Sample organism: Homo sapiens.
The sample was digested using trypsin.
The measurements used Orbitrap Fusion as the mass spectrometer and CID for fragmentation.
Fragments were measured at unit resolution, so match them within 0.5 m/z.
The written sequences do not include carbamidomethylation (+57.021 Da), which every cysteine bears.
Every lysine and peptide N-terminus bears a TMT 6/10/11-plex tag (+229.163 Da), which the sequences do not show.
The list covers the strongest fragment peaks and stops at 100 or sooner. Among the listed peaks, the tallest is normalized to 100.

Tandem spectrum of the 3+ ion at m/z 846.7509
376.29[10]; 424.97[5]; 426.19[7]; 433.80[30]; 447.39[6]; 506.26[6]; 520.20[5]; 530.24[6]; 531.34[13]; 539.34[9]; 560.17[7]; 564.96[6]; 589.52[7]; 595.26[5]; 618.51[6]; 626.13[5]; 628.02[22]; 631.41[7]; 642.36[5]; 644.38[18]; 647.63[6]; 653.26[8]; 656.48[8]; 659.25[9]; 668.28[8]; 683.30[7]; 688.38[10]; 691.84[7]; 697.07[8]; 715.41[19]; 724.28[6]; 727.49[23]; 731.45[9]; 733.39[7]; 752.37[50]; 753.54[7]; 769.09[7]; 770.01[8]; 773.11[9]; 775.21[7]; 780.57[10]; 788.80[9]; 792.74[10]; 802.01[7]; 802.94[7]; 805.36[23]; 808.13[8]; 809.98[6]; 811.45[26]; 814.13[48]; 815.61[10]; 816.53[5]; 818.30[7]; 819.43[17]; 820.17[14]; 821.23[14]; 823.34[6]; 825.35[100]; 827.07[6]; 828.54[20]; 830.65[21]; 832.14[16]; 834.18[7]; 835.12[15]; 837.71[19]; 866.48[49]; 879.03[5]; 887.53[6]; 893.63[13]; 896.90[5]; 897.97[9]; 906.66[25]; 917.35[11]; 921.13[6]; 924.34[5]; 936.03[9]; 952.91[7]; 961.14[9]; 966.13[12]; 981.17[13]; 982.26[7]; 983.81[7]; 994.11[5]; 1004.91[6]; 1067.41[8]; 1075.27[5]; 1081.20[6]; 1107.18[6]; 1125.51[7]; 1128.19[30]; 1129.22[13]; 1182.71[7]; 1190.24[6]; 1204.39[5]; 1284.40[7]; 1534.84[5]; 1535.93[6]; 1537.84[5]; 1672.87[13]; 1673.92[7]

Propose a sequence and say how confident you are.
YIM[Oxidation]VPSGNM[Oxidation]GVFDPTEIHNR, 99%

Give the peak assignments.
| m/z | ion |
|---|---|
| 752.37 | b4 |
| 866.48 | y7 |
| 1128.19 | y9 |
| 433.80 | y7^2 |
| 1672.87 | b13 |
| 1129.22 | y9+i |
| 539.34 | y4 |
| 936.03 | b15^2 |
| 653.26 | b3 |
| 668.28 | y5 |
| 656.48 | b10^2 |
| 753.54 | b4+i |
| 426.19 | y3 |
| 1125.51 | b18^2 |
| 802.01 | y14^2 |
| 1673.92 | b13+i |
| 1182.71 | b19^2 |
| 506.26 | b2 |